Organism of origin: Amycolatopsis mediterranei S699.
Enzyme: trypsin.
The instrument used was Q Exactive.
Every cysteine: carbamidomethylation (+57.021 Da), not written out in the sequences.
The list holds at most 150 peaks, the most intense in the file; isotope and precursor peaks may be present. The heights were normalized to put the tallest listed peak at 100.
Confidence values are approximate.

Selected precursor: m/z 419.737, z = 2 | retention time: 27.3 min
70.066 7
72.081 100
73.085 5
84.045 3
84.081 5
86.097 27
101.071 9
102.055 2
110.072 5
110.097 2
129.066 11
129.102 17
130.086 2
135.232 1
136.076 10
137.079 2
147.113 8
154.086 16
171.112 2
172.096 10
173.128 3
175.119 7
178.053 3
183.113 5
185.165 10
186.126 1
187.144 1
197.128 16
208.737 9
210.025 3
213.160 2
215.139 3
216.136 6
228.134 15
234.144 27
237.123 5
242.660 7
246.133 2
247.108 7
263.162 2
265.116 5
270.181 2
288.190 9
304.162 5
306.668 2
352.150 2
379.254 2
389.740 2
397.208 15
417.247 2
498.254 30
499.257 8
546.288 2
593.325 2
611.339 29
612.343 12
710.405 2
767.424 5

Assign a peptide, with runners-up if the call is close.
{"AGVITYSK": 0.99}

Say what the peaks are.
| m/z | ion |
|---|---|
| 72.081 | immonium V |
| 73.085 | immonium V isotope |
| 84.081 | immonium K-NH3 |
| 86.097 | immonium L/I |
| 101.071 | a2 |
| 129.066 | b2 |
| 129.102 | y1-H2O |
| 130.086 | y1-NH3 |
| 136.076 | immonium Y |
| 137.079 | immonium Y isotope |
| 147.113 | y1 |
| 185.165 | VI-CO internal |
| 187.144 | IT-CO internal |
| 197.128 | IT-H2O internal |
| 213.160 | VI internal |
| 215.139 | IT internal |
| 216.136 | y2-H2O |
| 228.134 | b3 |
| 234.144 | y2 |
| 237.123 | TY-CO internal |
| 247.108 | TY-H2O internal |
| 265.116 | TY internal |
| 270.181 | GVI internal |
| 352.150 | TYS internal |
| 397.208 | y3 |
| 498.254 | y4 |
| 499.257 | y4 isotope |
| 593.325 | y5-H2O |
| 611.339 | y5 |
| 612.343 | y5 isotope |
| 710.405 | y6 |
| 767.424 | y7 |

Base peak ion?
m/z: 72.081 | Ion: immonium V | Description: the immonium ion of valine

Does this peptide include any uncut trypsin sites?
None were missed.